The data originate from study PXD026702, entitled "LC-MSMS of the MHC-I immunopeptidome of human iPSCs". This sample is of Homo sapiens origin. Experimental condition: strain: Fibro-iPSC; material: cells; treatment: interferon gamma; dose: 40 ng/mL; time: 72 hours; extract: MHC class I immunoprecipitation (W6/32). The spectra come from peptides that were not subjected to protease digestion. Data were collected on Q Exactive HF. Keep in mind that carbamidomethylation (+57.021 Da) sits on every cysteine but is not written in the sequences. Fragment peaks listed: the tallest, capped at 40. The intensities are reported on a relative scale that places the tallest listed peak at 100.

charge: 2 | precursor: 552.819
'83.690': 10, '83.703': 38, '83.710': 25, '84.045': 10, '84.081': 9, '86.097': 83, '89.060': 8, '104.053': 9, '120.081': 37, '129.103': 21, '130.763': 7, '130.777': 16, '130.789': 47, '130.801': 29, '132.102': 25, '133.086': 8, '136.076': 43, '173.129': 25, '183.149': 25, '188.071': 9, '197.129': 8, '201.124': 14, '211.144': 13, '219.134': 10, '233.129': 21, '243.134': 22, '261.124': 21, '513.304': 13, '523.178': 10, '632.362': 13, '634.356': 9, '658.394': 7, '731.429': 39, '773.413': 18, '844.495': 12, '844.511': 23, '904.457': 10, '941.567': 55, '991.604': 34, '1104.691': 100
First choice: YPIVDGKLSI (0.99)
PTMs: none
Formula: C52H85N11O15
Calculated mass: 1103.6227 Da
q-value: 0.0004
Assignments: 84.081 is imm(K-NH3), 86.097 is imm(L/I), 132.102 is y1, 136.076 is imm(Y), 201.124 is y2-H2O, 219.134 is y2, 233.129 is a2, 261.124 is b2, 632.362 is y6, 731.429 is y7, 773.413 is b7, 844.511 is y8, 941.567 is y9